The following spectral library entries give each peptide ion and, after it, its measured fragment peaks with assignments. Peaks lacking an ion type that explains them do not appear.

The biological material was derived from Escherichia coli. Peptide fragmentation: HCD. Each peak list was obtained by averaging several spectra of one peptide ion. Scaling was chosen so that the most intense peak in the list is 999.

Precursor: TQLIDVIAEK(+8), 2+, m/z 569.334
    101.071(219) "imm. Q"
    102.055(137) "imm. E"
    137.116(385) "y1-H2O"
    155.127(397) "y1"
    202.118(79) "a2"
    212.102(135) "b2-H2O"
    213.086(85) "b2-NH3"
    230.113(999) "b2"
    266.158(249) "y2-H2O"
    284.169(175) "y2"
    284.195(36) "internal-VIA"
    314.170(89) "internal-IAE"
    325.186(38) "b3-H2O"
    326.170(44) "b3-NH3"
    342.201(589) "internal-LID"
    343.200(129) "b3"
    355.206(496) "y3"
    399.223(174) "internal-DVIA"
    413.238(41) "internal-VIAE"
    468.289(252) "y4"
    567.357(125) "y5"
    682.384(199) "y6"
    795.468(122) "y7"
    908.550(87) "y8"
Reliability: 0.99

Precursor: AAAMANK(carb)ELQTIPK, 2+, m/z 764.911
    129.103(179) "y1-H2O"
    130.087(56) "y1-NH3"
    143.082(273) "b2"
    147.113(160) "y1"
    186.088(46) "internal-AN"
    214.119(560) "b3"
    226.155(159) "y2-H2O"
    244.166(999) "y2"
    286.152(22) "internal-NK(carb)"
    317.127(32) "internal-MAN"
    317.166(64) "a4"
    345.158(122) "b4"
    357.251(67) "y3"
    415.191(21) "internal-NK(carb)E"
    416.198(40) "b5"
    458.299(73) "y4"
    472.242(26) "b9^2"
    513.209(37) "b6-NH3"
    569.331(22) "y5-NH3"
    586.356(47) "y5"
    684.317(40) "b7-NH3"
    699.440(109) "y6"
    813.358(22) "b8-NH3"
    828.482(122) "y7"
    982.557(55) "y8-NH3"
    1096.591(78) "y9-NH3"
    1113.630(63) "y9"
    1167.630(92) "y10-NH3"
    1168.648(30) "y10-NH3 M+1"
    1184.657(59) "y10"
Reliability: 0.99

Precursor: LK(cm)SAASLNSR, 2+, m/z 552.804
    86.097(221) "imm. L/I"
    112.087(28) "imm. R-NH3"
    175.119(108) "y1"
    262.151(28) "y2"
    283.164(40) "b2-NH3"
    300.191(108) "b2"
    359.167(24) "y3-NH3"
    376.193(20) "y3"
    387.224(60) "b3"
    487.260(15) "y9-H2O^2"
    489.278(36) "y4"
    496.261(103) "y9^2"
    543.798(30) "precursor-H2O^2"
    576.309(125) "y5"
    647.347(159) "y6"
    718.383(209) "y7"
    787.403(69) "y8-H2O"
    788.396(32) "y8-NH3"
    805.415(999) "y8"
    991.515(29) "y9"
Reliability: 0.99